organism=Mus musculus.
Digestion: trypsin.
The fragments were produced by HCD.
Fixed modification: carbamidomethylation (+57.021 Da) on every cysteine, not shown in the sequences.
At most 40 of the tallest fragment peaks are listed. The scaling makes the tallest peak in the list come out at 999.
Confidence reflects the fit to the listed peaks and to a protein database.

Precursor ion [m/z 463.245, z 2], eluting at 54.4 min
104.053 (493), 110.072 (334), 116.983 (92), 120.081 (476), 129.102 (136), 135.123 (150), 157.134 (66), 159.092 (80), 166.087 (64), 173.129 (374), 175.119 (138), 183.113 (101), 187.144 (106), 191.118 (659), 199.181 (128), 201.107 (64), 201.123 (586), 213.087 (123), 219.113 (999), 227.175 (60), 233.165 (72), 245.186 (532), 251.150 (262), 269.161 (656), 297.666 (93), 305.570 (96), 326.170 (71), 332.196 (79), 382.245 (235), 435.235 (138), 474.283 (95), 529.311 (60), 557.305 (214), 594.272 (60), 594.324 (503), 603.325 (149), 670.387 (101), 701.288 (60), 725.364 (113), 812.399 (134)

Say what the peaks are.
m/z 269.161: y(2) +HL
m/z 382.245: y(3) +L
m/z 594.324: y(5) +PD
m/z 297.666: y(5)++
m/z 725.364: y(6) +M
m/z 812.399: y(7) +S
m/z 201.123: b(2) +IS
m/z 251.150: y(2)-H2O
m/z 183.113: b(2)-H2O
m/z 173.129: a(2)
m/z 213.087: int(PD)
m/z 326.170: int(PDL)
m/z 104.053: immonium M
m/z 110.072: immonium H

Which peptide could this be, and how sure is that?
ISMPDLHL
ID confidence: almost certain, 99%

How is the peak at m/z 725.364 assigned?
The signal at m/z 725.364 corresponds to y(6), namely the last 6 residues (MPDLHL), charge 1+.

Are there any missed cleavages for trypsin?
No.

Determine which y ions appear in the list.
y2, y3, y5, y6 and y7.

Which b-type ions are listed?
b2.